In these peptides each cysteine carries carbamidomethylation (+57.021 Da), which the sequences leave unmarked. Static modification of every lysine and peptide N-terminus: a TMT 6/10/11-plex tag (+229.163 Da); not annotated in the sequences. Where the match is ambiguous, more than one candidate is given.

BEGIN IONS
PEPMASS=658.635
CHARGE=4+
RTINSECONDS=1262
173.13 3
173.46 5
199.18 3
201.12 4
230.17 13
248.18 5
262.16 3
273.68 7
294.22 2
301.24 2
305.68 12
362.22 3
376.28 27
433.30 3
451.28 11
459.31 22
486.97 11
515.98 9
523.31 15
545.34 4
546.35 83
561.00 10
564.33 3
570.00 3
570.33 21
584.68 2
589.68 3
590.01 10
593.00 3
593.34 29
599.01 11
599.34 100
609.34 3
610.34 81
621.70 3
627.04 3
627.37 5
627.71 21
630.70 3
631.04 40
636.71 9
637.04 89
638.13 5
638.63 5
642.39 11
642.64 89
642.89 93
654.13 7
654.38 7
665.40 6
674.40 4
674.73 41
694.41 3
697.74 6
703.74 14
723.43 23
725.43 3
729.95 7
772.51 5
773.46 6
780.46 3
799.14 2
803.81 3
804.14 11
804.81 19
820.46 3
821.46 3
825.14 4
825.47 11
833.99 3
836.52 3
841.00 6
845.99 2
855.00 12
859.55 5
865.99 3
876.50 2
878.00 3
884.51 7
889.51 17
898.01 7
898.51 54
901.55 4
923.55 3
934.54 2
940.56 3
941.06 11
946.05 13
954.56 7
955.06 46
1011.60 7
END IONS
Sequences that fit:
1) KAQDKAESYSLISM(ox)K (secure)
Chemical formula: C105[13C]16H203N23[15N]4O34S
Theoretical neutral mass: 2630.5125 Da
Share of listed intensity explained: 75%
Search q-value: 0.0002
Protein: A-kinase anchor protein 3 (AKAP3, O75969)
Residues: 396-410
Taxon: Homo sapiens
Precursor neutral mass: 2630.511 Da
Annotation: [(173.13, "int(SL-CO)"), (201.12, "int(SL)"), (230.17, "cleaved tag"), (262.16, "y(2)++"), (273.68, "y(3)-CH4SO++"), (294.22, "b(1)++"), (305.68, "y(3)++"), (362.22, "y(4)++"), (376.28, "y(1)"), (451.28, "b(4)++"), (459.31, "y(2)-CH4SO"), (486.97, "b(7)+++"), (515.98, "b(8)+++"), (523.31, "y(2)"), (546.35, "y(3)-CH4SO"), (570.33, "b(9)+++"), (599.34, "b(10)+++"), (610.34, "y(3)"), (637.04, "b(11)+++"), (642.64, "prec-CH4SO++++"), (642.89, "prec-CH4SO++++ isotope"), (654.13, "prec-H2O++++"), (654.38, "prec-NH3++++"), (674.73, "b(12)+++"), (703.74, "b(13)+++"), (723.43, "y(4)"), (729.95, "b(7)++"), (772.51, "y(5)-CH4SO"), (773.46, "b(8)++"), (833.99, "y(11)-CH4SO++"), (836.52, "y(5)"), (845.99, "b(9)-H2O++"), (855.00, "b(9)++"), (859.55, "y(6)-CH4SO"), (865.99, "y(11)++"), (889.51, "b(10)-H2O++"), (898.51, "b(10)++"), (901.55, "b(4)"), (923.55, "y(6)"), (946.05, "b(11)-H2O++"), (955.06, "b(11)++"), (1011.60, "b(12)++")]

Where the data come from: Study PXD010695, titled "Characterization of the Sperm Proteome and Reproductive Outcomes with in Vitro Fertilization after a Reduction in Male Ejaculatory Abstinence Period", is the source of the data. Derived from Homo sapiens. Sample conditions: material: sperm from semen; clinical group: normal. The protease used was trypsin. Spectra from Orbitrap Fusion, fragmentation method HCD.